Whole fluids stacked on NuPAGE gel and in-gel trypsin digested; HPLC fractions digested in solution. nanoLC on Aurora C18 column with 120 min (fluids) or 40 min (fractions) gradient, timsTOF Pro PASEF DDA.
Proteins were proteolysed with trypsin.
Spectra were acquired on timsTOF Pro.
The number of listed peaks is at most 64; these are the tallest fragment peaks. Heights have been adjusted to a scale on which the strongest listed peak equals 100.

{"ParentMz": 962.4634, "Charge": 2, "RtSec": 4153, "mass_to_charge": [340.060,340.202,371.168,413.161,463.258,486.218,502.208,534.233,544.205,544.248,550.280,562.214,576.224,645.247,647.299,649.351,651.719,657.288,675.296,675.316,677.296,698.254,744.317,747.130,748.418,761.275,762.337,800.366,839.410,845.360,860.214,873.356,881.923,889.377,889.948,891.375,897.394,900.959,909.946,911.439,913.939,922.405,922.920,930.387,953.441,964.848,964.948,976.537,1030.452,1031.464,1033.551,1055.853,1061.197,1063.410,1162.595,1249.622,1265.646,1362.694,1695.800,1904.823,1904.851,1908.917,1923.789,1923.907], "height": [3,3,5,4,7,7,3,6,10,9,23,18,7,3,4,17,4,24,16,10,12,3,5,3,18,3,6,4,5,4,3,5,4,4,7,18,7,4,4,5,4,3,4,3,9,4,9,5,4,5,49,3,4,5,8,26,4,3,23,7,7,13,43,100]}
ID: EVSDMLSEGDIVVSASASK
Estimated confidence: very strong
Alternatives: none in contention
Monoisotopic mass: 1922.9143 Da; Cleavages seen: 11 of 18; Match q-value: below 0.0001; Source protein: Metalloendopeptidase (LOC113064352, A0A6P6M2D4); Precursor neutral mass: 1922.912 Da
Peak labels:
p 1923.907
y11 1033.551
y13 1249.622
b6-H2O 657.288
y6 550.280
y17 1695.800
y8 748.418
b5 562.214
b8 891.375
y7 649.351
b6 675.296
b5-H2O 544.205
p-H2O(2+) 953.441
y12 1162.595
y5 463.258
b7 762.337
y17-H2O(2+) 839.410
y10 976.537
b8-H2O 873.356
b7-H2O 744.317
b10 1063.410
b4-H2O 413.161
y14 1362.694
b9-H2O 930.387